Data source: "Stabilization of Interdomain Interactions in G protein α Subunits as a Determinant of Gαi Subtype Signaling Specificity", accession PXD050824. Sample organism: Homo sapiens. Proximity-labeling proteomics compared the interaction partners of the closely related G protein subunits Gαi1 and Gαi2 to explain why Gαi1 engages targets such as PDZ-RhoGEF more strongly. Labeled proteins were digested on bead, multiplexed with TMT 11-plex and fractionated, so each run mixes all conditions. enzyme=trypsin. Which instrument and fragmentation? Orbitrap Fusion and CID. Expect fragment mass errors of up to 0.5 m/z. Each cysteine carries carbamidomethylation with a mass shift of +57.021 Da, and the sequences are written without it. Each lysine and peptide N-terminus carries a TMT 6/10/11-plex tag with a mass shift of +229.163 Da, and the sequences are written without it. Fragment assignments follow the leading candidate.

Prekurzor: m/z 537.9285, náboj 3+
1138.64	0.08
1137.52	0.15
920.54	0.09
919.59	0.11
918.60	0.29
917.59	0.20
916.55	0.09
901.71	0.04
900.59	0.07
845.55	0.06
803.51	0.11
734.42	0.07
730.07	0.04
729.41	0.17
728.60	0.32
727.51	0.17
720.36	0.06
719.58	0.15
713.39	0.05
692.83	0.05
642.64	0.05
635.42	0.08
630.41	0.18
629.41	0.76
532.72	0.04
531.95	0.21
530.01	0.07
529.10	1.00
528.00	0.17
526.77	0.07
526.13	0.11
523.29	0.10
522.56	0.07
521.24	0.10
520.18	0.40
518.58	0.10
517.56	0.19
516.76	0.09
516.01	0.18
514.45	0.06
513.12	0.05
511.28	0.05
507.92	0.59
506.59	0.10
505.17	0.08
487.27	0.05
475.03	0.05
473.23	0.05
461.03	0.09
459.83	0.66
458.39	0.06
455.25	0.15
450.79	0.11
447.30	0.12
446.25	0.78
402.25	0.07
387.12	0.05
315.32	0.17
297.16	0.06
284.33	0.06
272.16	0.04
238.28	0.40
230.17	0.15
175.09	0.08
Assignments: {"175.09": "y1", "238.28": "y4++", "315.32": "a1", "487.27": "b3", "520.18": "y10++", "531.95": "p-H2O+++", "629.41": "y6-H2O", "630.41": "y6-H2O M+1", "635.42": "y13++", "719.58": "b13++", "803.51": "b6-H2O", "1137.52": "b10", "1138.64": "b10 M+1"}
Proposed sequence: LGSSCSGSGDSGRR (confidence 90%)
Mods: only the fixed ones
Intensity explained: 27%
Bonds covered: 5 of 13
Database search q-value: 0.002
Species: Homo sapiens
Measured neutral mass: 1610.764 Da